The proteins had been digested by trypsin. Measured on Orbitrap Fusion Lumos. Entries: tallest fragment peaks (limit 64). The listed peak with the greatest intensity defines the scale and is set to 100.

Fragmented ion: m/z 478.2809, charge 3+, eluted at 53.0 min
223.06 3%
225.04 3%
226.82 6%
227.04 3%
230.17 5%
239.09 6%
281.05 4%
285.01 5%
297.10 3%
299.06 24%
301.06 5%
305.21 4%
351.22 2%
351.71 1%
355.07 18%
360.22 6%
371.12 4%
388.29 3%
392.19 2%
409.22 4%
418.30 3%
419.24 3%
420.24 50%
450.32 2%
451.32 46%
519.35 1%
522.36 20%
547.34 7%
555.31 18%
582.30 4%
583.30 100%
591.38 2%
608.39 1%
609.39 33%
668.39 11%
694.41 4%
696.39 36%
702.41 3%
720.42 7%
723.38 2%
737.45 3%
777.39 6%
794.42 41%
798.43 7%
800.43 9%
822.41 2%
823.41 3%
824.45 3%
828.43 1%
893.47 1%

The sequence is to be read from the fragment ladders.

Since the precursor at m/z 478.2809 has charge 3+, its neutral mass is 1431.821 Da.

y ladder, read from the C-terminal end, beginning with water plus a proton (19.018):
y1 451.32: +432.30 = K(+304.21)
y2 522.36: +71.04 = A
y3 609.39: +87.03 = S
y4 737.45: +128.06 = Q
The whole peptide (MH+) lies 695.38 above the last y ion, matching a gap of unknown composition

Stepping through the b ions from the N-terminus, beginning from a proton (1.007):
b1 420.24: +419.23 = D with the terminal +304.21
b2 583.30: +163.06 = Y
b3 696.39: +113.09 = L/I
b4 824.45: +128.06 = Q
Delta mass, final b ion to full peptide (MH+ minus water): 590.37 = a gap of unknown composition

The spectrum matches [+304.2071]-DYLQSAK[+304.2071], whose calculated mass is 1431.822 Da. Note that the steps do not separate L from I.

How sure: confident
Ions assigned: b2 = 583.30, b1 = 420.24, y1 = 451.32, b3 = 696.39, y3 = 609.39, y2 = 522.36, a2 = 555.31, a3 = 668.39, y4-17 = 720.42, y4-18(2+) = 360.22, cleaved tag = 305.21, b4 = 824.45, y4 = 737.45, y3-18 = 591.38, b5-18 = 893.47